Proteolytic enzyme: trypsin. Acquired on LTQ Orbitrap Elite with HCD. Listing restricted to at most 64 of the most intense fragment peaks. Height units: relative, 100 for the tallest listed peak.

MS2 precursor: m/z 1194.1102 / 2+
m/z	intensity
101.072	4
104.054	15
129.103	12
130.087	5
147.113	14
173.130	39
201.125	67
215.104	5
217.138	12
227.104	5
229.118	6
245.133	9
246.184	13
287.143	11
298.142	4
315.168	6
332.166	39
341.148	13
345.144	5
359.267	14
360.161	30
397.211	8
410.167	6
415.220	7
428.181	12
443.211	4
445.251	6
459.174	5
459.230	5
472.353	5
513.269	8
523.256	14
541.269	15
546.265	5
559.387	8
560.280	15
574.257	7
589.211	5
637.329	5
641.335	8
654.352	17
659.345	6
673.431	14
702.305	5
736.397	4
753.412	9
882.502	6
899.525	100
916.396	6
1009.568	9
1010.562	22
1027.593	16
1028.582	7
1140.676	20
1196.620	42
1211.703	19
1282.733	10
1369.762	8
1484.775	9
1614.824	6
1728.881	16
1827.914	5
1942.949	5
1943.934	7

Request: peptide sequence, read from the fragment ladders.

Precursor (2+) at m/z 1194.1102: neutral mass 2386.206 Da.

We read the y series from the C-terminus, starting from water plus a proton (19.018):
y1 147.113: +128.095 = K
y2 246.184: +99.071 = V
y3 359.267: +113.083 = L/I
y4 472.353: +113.086 = L/I
y5 559.387: +87.034 = S
y6 673.431: +114.044 = N
y8 899.525: +226.094 = possibly E + P (order not shown)
y9 1027.593: +128.068 = Q
y10 1140.676: +113.083 = L/I
y11 1211.703: +71.027 = A
y12 1282.733: +71.030 = A
y13 1369.762: +87.029 = S
y14 1484.775: +115.013 = D
y? 1827.914: +343.139 = an open gap
y? 1942.949: +115.035 = D
From the last y ion to the intact peptide (MH+): 444.26 = an open gap

b ions read from the N-terminal end; the starting point is a proton (1.007):
b2 201.125: +200.118 = possibly L/I + S, or T + V (order not shown)
b3 332.166: +131.041 = M
b4 445.251: +113.085 = L/I
b5 560.280: +115.029 = D
b6 659.345: +99.065 = V

From b 659.345, y 1484.775 and the neutral mass: 244.10 = possibly M(+15.99) + P (order not shown)

These steps get as far as [200.118 Da]MLDV[244.10 Da]DSAALQ[226.094 Da]NSLLVK, leaving the gaps open. Each L may be isoleucine.

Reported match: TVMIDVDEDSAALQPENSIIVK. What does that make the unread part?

200.118 Da is TV, whose residues add up to 200.116.
244.10 Da is DE, whose residues add up to 244.070.
226.094 Da is PE, whose residues add up to 226.095.
Whole peptide: calculated 2386.194 Da, measured 2386.206.

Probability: 0.99
Peak assignments: 147.11: y1+; 246.18: y2+; 359.27: y3+; 472.35: y4+; 559.39: y5+; 673.43: y6+; 899.53: y8+; 1027.59: y9+; 1140.68: y10+; 1211.70: y11+; 1282.73: y12+; 1369.76: y13+; 1484.78: y14+; 1728.88: y16+; 1827.91: y17+; 1942.95: y18+; 201.13: b2+; 332.17: b3+; 445.25: b4+; 560.28: b5+; 659.35: b6+; 129.10: y1-H2O+; 130.09: y1-NH3+; 882.50: y8-NH3+; 1009.57: y9-H2O+; 1010.56: y9-NH3+; 641.34: b6-H2O+; 173.13: a2+; 215.10: internal DV; 217.14: internal MI-CO; 227.10: internal PE; 229.12: internal ID; 245.13: internal MI; 315.17: internal NSI; 341.15: internal PEN; 345.14: internal DSAA; 360.16: internal MID; 428.18: internal PENS; 459.17: internal DVDE; 459.23: internal VMID; 541.27: internal PENSI; 654.35: internal PENSII; 101.07: Q immonium; 104.05: M immonium